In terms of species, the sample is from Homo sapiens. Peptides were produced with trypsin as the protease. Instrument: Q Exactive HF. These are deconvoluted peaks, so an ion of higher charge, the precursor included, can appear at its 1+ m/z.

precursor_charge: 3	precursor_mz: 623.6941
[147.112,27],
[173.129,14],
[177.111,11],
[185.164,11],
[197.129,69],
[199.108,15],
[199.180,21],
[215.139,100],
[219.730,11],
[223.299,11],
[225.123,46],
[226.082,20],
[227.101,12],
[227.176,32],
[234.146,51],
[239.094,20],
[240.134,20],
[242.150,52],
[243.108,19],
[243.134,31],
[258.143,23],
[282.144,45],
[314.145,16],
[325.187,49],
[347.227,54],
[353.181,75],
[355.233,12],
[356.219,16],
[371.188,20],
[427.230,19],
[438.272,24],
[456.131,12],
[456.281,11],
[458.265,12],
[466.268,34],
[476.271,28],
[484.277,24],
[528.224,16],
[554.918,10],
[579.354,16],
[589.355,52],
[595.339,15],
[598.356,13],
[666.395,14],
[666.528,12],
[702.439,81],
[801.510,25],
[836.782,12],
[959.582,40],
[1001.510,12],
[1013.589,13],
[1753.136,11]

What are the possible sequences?
1) EIGAILQNAGTVILELSK: 0.99

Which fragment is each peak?
147.112 y1, 234.146 y2, 347.227 y3, 476.271 y4, 589.355 y5, 702.439 y6, 801.510 y7, 959.582 y9, 243.134 b2, 371.188 b4, 484.277 b5, 458.265 y4-H2O, 1013.589 y10-NH3, 225.123 b2-H2O, 282.144 b3-H2O, 353.181 b4-H2O, 466.268 b5-H2O, 579.354 b6-H2O, 215.139 a2, 456.281 a5, 199.180 int IL-CO, 227.176 int IL, 240.134 int GTV-H2O, 242.150 int LQ, 243.108 int QN, 258.143 int GTV, 314.145 int QNA, 355.233 int ILQ, 356.219 int ILE, 427.230 int LQNA